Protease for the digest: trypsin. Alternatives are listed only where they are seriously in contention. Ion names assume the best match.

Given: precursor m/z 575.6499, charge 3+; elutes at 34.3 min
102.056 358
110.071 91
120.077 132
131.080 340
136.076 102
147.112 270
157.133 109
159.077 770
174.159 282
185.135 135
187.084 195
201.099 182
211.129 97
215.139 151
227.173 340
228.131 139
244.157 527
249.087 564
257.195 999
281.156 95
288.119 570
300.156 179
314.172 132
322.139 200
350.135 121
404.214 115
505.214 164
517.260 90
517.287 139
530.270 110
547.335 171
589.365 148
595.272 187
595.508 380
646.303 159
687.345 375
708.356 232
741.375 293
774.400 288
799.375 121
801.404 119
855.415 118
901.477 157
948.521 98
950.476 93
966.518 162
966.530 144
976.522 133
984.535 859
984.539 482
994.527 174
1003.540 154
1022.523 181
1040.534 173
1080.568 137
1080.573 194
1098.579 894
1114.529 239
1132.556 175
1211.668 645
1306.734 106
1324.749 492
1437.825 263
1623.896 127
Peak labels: 102.06 = imm(E), 131.08 = a2, 147.11 = y1, 159.08 = b2, 288.12 = b3, 300.16 = int. GEI, 517.26 = y5, 646.30 = y6, 774.40 = y7, 966.53 = y9-H2O, 984.54 = y9, 1080.57 = y10-H2O, 1098.58 = y10, 1211.67 = y11, 1306.73 = y12-H2O, 1324.75 = y12, 1437.83 = y13, 1623.90 = y15
Best match: TGEIIINPLKEDGTPK [99%]
Explained intensity: 41%; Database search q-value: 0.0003; Observed mass: 1723.928 Da; Stretches of unproven order: P8-L9, D12-P15